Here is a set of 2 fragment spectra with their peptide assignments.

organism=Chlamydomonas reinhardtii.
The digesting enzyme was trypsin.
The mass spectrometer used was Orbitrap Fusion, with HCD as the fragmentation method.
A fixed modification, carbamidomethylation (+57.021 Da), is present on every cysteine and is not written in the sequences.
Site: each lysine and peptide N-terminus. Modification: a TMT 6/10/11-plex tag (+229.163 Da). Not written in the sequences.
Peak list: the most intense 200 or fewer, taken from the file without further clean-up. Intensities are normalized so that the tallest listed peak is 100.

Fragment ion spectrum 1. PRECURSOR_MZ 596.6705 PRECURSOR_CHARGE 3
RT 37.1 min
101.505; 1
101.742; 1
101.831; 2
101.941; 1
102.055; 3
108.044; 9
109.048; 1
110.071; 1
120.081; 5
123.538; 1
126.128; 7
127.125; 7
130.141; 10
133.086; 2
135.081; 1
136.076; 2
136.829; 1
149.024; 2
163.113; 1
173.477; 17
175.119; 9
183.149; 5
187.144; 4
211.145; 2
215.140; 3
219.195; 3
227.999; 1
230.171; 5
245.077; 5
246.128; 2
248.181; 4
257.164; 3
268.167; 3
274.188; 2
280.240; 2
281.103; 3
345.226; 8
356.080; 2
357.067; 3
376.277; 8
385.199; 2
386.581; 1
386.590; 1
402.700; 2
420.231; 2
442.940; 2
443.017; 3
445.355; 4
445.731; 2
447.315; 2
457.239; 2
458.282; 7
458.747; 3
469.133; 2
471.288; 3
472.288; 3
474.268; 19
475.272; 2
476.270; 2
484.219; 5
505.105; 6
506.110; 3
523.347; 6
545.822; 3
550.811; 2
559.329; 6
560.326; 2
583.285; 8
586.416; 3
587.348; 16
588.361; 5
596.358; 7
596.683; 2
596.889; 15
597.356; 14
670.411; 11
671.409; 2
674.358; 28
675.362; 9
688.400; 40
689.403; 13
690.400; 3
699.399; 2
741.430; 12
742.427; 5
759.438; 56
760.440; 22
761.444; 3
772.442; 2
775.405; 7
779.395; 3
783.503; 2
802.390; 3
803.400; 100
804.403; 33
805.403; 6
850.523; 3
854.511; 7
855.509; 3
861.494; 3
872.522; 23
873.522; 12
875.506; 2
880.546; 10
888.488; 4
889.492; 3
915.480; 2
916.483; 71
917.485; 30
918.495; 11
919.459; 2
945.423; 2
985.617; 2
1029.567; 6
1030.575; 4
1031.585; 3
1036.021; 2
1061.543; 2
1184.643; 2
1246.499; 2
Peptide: EVTDELLATLEAVR 0.99
Mass error: +1.0 ppm
Cleavages seen: 12 of 13
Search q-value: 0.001
Neutral mass: 1786.990 Da
Fragment annotation:
| m/z | ion |
|---|---|
| 175.119 | y1 |
| 274.188 | y2 |
| 345.226 | y3 |
| 474.268 | y4 |
| 587.348 | y5 |
| 688.400 | y6 |
| 759.438 | y7 |
| 872.522 | y8 |
| 458.282 | b2 |
| 559.329 | b3 |
| 674.358 | b4 |
| 803.400 | b5 |
| 916.483 | b6 |
| 1029.567 | b7 |
| 257.164 | y2-NH3 |
| 457.239 | y4-NH3 |
| 741.430 | y7-H2O |
| 854.511 | y8-H2O |
| 775.405 | a5 |
| 888.488 | a6 |
| 187.144 | int TL-CO |
| 215.140 | int TL |
| 245.077 | int DE |
| 102.055 | immonium E |
| 230.171 | tag ion |
| 126.128 | reporter ion |
| 127.125 | reporter ion |
| 130.141 | reporter ion |
| 475.272 | y4+i |
| 675.362 | b4+i |
| 689.403 | y6+i |
| 742.427 | y7-H2O+i |
| 760.440 | y7+i |
| 761.444 | y7+2i |
| 804.403 | b5+i |
| 805.403 | b5+2i |
| 855.509 | y8-H2O+i |
| 873.522 | y8+i |
| 889.492 | a6+i |
| 917.485 | b6+i |
| 918.495 | b6+2i |
| 1030.575 | b7+i |
| 1031.585 | b7+2i |

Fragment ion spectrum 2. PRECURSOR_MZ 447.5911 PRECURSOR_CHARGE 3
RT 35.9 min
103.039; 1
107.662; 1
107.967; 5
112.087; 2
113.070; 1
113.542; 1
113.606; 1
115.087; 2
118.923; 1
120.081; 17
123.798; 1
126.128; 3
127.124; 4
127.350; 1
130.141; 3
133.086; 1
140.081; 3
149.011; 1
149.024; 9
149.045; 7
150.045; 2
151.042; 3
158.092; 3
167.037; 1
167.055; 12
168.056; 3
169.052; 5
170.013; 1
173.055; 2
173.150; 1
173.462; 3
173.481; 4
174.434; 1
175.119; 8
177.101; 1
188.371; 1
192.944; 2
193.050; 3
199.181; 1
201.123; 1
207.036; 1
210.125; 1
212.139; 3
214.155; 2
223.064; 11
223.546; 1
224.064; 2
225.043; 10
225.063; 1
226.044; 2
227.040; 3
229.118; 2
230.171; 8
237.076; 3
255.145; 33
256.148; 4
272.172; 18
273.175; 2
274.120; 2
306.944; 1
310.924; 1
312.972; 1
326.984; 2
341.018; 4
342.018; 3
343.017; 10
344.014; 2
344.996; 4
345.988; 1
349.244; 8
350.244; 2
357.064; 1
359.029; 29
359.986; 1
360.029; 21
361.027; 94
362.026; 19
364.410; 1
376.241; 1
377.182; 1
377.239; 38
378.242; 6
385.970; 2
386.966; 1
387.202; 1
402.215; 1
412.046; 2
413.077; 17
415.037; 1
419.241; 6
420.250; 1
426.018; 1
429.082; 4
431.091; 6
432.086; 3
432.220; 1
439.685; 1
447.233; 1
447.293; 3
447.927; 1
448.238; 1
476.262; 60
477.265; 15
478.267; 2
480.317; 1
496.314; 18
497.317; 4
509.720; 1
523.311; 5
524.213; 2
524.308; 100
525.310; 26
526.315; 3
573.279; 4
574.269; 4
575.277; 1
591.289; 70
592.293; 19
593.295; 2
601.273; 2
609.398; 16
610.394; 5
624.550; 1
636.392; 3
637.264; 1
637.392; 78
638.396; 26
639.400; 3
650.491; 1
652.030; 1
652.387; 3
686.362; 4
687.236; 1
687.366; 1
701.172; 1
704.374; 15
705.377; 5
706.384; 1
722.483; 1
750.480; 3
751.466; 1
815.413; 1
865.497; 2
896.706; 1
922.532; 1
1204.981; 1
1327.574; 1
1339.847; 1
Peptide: FFLIDGFPR 0.99
Mass error: +1.7 ppm
Cleavages seen: 8 of 8
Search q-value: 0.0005
Neutral mass: 1339.751 Da
Fragment annotation:
| m/z | ion |
|---|---|
| 175.119 | y1 |
| 272.172 | y2 |
| 419.241 | y3 |
| 210.125 | y3(2+) |
| 476.262 | y4 |
| 591.289 | y5 |
| 704.374 | y6 |
| 377.239 | b1 |
| 524.308 | b2 |
| 637.392 | b3 |
| 750.480 | b4 |
| 865.497 | b5 |
| 922.532 | b6 |
| 158.092 | y1-NH3 |
| 255.145 | y2-NH3 |
| 402.215 | y3-NH3 |
| 573.279 | y5-H2O |
| 686.362 | y6-H2O |
| 349.244 | a1 |
| 496.314 | a2 |
| 609.398 | a3 |
| 722.483 | a4 |
| 173.055 | int DG |
| 201.123 | int ID-CO |
| 229.118 | int ID |
| 112.087 | immonium R-NH3 |
| 120.081 | immonium F |
| 230.171 | tag ion |
| 126.128 | reporter ion |
| 127.124 | reporter ion |
| 130.141 | reporter ion |
| 256.148 | y2-NH3+i |
| 273.175 | y2+i |
| 350.244 | a1+i |
| 378.242 | b1+i |
| 477.265 | y4+i |
| 478.267 | y4+2i |
| 497.317 | a2+i |
| 525.310 | b2+i |
| 526.315 | b2+2i |
| 592.293 | y5+i |
| 593.295 | y5+2i |
| 638.396 | b3+i |
| 639.400 | b3+2i |
| 687.366 | y6-H2O+i |
| 705.377 | y6+i |
| 706.384 | y6+2i |